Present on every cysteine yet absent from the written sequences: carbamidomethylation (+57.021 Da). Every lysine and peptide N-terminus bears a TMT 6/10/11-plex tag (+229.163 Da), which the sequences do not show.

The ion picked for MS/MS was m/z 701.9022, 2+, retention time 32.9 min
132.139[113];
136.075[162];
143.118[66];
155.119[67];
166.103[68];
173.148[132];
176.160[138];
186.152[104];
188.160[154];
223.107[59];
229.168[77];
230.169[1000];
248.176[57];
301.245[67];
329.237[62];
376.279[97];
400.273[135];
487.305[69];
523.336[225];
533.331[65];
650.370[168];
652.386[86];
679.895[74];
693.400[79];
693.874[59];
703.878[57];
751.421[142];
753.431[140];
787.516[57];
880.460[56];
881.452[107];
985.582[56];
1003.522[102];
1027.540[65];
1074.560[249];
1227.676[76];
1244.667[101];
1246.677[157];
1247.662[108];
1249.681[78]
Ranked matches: {"VASYTEFK": "secure, 99%"}
Chemical formula: C60[13C]8H105N11[15N]2O18
Theoretical neutral mass: 1401.7910 Da
Error: -0.8 ppm
Explained intensity: 59%
Bond coverage: 7 of 7
Order not fixed by the main ion series: none
Peak identities:
Y immonium 136.075
cleaved tag 230.169
a1 301.245
b1 329.237
y1 376.279
b2 400.273
b3 487.305
y2 523.336
b4 650.370
y3 652.386
precursor-NH3^2 693.400
b5 751.421
y4 753.431
b6 880.460
y6 1003.522
b7 1027.540
y7 1074.560

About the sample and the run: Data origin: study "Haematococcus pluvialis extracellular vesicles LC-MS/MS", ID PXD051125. Sample conditions: organism: Haematococcus pluvialis; material: extracellular vesicles from culture medium; treatment: high light (350 µmol/m2/s) and sodium acetate (45 mM) stress; extract: exosome protein extraction kit, tryptic peptides; method: TMT labelling, HPLC fractionation, LC-MS/MS. Protein cleavage by trypsin.